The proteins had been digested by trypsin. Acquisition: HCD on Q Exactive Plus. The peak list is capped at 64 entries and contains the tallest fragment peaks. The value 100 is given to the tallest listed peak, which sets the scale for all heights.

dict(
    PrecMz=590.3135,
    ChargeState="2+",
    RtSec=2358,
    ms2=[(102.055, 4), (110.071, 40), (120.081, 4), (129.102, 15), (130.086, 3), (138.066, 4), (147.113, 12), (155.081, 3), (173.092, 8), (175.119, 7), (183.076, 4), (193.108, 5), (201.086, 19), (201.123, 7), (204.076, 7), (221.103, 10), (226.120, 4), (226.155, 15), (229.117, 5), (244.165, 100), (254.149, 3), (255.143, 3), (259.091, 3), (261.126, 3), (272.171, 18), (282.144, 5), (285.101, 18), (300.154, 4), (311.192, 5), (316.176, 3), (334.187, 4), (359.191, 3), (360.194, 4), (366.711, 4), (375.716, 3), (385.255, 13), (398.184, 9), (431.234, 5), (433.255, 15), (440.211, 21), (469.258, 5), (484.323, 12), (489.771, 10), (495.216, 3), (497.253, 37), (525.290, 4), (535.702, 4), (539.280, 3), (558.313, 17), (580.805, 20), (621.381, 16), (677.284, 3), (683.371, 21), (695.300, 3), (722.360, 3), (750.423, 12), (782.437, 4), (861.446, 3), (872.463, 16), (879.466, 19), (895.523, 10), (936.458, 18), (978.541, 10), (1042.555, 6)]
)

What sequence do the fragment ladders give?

With m/z 590.3135 and charge 2+, the precursor has a neutral mass of 1178.612 Da.

y fragments, read from the C-terminus, starting with one water and one proton (19.018):
y1 147.113: +128.095 = K
y2 244.165: +97.052 = P
y3 359.191: +115.026 = D
y? 683.371: +324.180 = a stretch that the mass alone does not identify
y? 782.437: +99.066 = V
y? 895.523: +113.086 = L/I
y? 1042.555: +147.032 = M(+15.99)
Remainder from the last y ion to MH+: 137.06 = H

Here is the b series, read from the N-terminus and starting from a proton (1.007):
b2 285.101: +284.094 = possibly H + M(+15.99)
b3 398.184: +113.083 = L/I
b4 497.253: +99.069 = V
b6 722.360: +225.107 = possibly P + Q
b8 936.458: +214.098 = possibly D + V
Beyond the last b ion, up to the whole peptide (MH+, less water): 225.15 = possibly K + P

Given the precursor mass, the b ion at 722.360 and the y ion at 359.191 break bonds that are 99.08 apart: V

From these steps alone: HM(ox)LV<gap 225.107>VDPK. Read L as L or I.

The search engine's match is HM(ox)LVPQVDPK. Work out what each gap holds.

The gap of 225.107 is PQ, calculated 225.111.
Total: 1178.612 Da calculated, 1178.612 Da from the precursor.

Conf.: confident, 99%
Peaks accounted for: 110.07 = imm. H; 129.10 = y1-H2O; 130.09 = y1-NH3; 147.11 = y1; 221.10 = b2-CH4SO; 226.12 = internal-PQ; 226.16 = y2-H2O; 244.17 = y2; 261.13 = internal-M(ox)L; 285.10 = b2; 334.19 = b3-CH4SO; 359.19 = y3; 360.19 = internal-M(ox)LV; 398.18 = b3; 433.26 = b4-CH4SO; 440.21 = internal-PQVD; 469.26 = a4; 497.25 = b4; 558.31 = precursor-CH4SO++; 683.37 = y6; 722.36 = b6; 782.44 = y7; 872.46 = b8-CH4SO; 895.52 = y8; 936.46 = b8; 1042.56 = y9
Probable second peptide in the scan: EAVEEHVLPR/2 at m/z 589.81, with 175.12 = y1; 201.09 = b2; 272.17 = y2; 300.15 = b3; 385.26 = y3; 484.32 = y4; 621.38 = y5; 695.30 = b6; 750.42 = y6; 879.47 = y7; 978.54 = y8